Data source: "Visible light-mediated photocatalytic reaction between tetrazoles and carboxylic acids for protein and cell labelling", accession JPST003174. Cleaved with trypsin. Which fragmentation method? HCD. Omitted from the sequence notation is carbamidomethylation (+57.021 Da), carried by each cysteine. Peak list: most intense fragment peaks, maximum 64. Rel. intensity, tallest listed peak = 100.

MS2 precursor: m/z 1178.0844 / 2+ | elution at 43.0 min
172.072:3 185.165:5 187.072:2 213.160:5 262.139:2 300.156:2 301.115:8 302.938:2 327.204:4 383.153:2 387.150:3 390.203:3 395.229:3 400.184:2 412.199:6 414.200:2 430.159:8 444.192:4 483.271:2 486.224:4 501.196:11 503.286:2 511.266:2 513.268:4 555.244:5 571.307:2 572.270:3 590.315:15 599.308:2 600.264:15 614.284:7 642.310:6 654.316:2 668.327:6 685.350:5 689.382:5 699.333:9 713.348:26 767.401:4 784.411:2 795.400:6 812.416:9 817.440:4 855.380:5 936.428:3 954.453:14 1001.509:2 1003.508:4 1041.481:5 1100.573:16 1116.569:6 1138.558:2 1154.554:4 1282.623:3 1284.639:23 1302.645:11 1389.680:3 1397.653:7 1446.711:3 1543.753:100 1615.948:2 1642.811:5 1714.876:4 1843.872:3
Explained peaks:
mz,ion
262.14,y2+ +DK
390.20,y3+ +Q
503.29,y4+ +L
590.32,y5+ +S
689.38,y6+ +V
817.44,y7+ +Q
1100.57,y9+ +PW
1302.65,y10+ +W[+15.9949]
1389.68,y11+ +S
1446.71,y12+ +G
1543.75,y13+ +P
1642.81,y14+ +V
213.16,b2+ +IV
327.20,b3+ +N
513.27,b5+ +GE
642.31,b6+ +E
713.35,b7+ +A
812.42,b8+ +V
1284.64,y10-H2O+
185.17,a2+
685.35,a7+
172.07,internal NG
187.07,internal GE
300.16,internal EAV
301.12,internal NGE
387.15,internal GEEA
400.18,internal VNGE
412.20,internal PWQ
430.16,internal NGEE
511.27,internal PWQV
Suggested sequence: IVNGEEAVPGSW[+15.9949]PWQVSLQDK
How sure: 65%
Alternative assignments: -
Precursor neutral mass: 2354.154 Da